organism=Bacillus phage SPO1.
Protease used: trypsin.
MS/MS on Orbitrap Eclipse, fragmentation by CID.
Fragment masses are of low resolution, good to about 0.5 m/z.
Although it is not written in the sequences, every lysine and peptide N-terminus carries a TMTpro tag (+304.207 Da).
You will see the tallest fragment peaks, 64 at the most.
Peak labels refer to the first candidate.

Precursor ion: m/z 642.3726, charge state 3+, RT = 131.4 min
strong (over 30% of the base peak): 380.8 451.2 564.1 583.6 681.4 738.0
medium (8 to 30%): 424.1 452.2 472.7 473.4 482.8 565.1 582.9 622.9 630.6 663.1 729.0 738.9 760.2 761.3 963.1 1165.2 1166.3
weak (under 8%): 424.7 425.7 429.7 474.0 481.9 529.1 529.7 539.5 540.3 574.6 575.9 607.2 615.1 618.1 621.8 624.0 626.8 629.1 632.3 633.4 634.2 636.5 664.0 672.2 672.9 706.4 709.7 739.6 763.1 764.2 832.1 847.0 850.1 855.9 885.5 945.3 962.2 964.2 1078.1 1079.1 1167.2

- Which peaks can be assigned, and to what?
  {"y4(2+)": 380.8, "y5(2+)": 424.1, "y1": 451.2, "y1 isotope": 452.2, "y2": 564.1, "y2 isotope": 565.1, "b8(2+)": 583.6, "b3": 634.2, "y3": 663.1, "y3 isotope": 664.0, "b10(2+)": 681.4, "b11(2+)": 738.0, "y4": 760.2, "y4 isotope": 761.3, "b4": 763.1, "b4 isotope": 764.2, "b5": 850.1, "y6": 962.2, "b6": 963.1, "b6 isotope": 964.2, "b7": 1078.1, "b8": 1165.2}

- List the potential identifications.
  SELESIDSPVIK
Est. probability: 0.99

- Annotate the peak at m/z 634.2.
  For m/z 634.2, the assignment is b3: the first 3 residues (SEL), charge 1+.

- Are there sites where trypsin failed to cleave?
  No, none.

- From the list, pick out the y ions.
  y1, y2, y3, y4, y5 and y6.